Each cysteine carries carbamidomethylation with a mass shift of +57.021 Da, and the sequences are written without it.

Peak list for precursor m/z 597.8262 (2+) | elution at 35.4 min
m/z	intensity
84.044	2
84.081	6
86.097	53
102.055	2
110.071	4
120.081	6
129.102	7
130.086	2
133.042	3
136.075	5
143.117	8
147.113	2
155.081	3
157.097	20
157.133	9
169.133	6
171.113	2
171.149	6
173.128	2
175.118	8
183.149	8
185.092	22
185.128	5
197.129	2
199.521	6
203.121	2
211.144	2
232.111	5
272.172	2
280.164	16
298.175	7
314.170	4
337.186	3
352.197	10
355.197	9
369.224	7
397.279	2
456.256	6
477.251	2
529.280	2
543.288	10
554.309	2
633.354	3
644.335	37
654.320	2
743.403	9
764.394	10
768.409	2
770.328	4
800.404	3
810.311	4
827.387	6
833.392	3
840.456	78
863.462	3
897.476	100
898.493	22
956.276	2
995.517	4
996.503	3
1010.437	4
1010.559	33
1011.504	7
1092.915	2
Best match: SPLGPVTSSPPR (0.99)
Modified residues: none | Calculated mass: 1193.6404 Da | Explained intensity: 73% | Cleavages seen: 11 of 11 | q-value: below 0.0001 | Source protein: Ubiquitin carboxyl-terminal hydrolase 7 (A0A3Q0KIU5) | Taxon: Schistosoma mansoni | Observed mass: 1193.638 Da
Fragment ions: [(86.097, "immonium L/I"), (143.117, "internal LG-CO"), (155.081, "internal GP"), (157.097, "a2+"), (169.133, "internal PV-CO"), (171.113, "internal LG"), (175.118, "y1+"), (183.149, "internal PL-CO"), (185.092, "b2+"), (197.129, "internal PV"), (211.144, "internal PL"), (272.172, "y2+"), (280.164, "b3-H2O+"), (298.175, "b3+"), (337.186, "b4-H2O+"), (352.197, "y3-NH3+"), (355.197, "b4+"), (369.224, "y3+"), (456.256, "y4+"), (543.288, "y5+"), (554.309, "y11++"), (644.335, "y6+"), (743.403, "y7+"), (840.456, "y8+"), (897.476, "y9+"), (1010.559, "y10+")]

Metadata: The sample was prepared from Schistosoma mansoni. Recorded for this sample: material: esophageal fragment of adult worm; time: adult, 45 days after mouse infection. The digestion used trypsin. Acquired on Q Exactive HF.